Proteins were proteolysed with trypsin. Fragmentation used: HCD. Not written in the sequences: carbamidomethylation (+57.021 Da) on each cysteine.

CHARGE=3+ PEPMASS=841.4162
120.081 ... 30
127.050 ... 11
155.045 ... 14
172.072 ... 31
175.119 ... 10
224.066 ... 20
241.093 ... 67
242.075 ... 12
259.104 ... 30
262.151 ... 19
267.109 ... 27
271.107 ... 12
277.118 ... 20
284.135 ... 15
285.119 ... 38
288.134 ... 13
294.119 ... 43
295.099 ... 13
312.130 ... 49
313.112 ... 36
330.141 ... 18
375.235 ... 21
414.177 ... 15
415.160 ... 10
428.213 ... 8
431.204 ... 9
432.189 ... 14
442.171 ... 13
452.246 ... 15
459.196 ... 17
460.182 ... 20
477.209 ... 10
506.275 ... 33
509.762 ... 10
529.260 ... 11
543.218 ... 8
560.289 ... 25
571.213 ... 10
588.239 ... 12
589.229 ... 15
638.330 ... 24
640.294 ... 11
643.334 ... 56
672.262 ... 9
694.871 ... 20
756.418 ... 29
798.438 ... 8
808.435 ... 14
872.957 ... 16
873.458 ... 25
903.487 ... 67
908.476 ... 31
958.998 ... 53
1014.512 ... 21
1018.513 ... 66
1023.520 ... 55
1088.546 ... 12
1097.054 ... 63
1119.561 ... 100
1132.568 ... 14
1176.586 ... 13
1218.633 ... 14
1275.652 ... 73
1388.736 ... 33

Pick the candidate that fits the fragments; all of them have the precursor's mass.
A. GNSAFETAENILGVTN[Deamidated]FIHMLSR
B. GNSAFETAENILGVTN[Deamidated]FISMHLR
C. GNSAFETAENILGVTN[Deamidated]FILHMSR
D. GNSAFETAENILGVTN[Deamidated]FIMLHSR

A

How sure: 99%
Ions assigned: 120.081 is Imm-F | 155.045 is b2-NH3 | 172.072 is b2 | 175.119 is y1 | 241.093 is b3-H2O | 242.075 is b3-NH3 | 259.104 is b3 | 262.151 is y2 | 277.118 is int FE | 312.130 is b4-H2O | 313.112 is b4-NH3 | 330.141 is b4 | 375.235 is y3 | 428.213 is int AENI | 452.246 is y7++ | 459.196 is b5-H2O | 460.182 is b5-NH3 | 477.209 is b5 | 506.275 is y4 | 509.762 is y8++ | 529.260 is int FIHM | 560.289 is y9++ | 588.239 is b6-H2O | 589.229 is b6-NH3 | 638.330 is y11++ | 643.334 is y5 | 694.871 is y12++ | 756.418 is y6 | 808.435 is y14++ | 872.957 is y15++ | 873.458 is y15++ 13C | 903.487 is y7 | 908.476 is y16++ | 958.998 is y17++ | 1014.512 is y18-H2O++ | 1018.513 is y8 | 1023.520 is y18++ | 1088.546 is y19-NH3++ | 1097.054 is y19++ | 1119.561 is y9 | 1132.568 is y20++ | 1218.633 is y10 | 1275.652 is y11 | 1388.736 is y12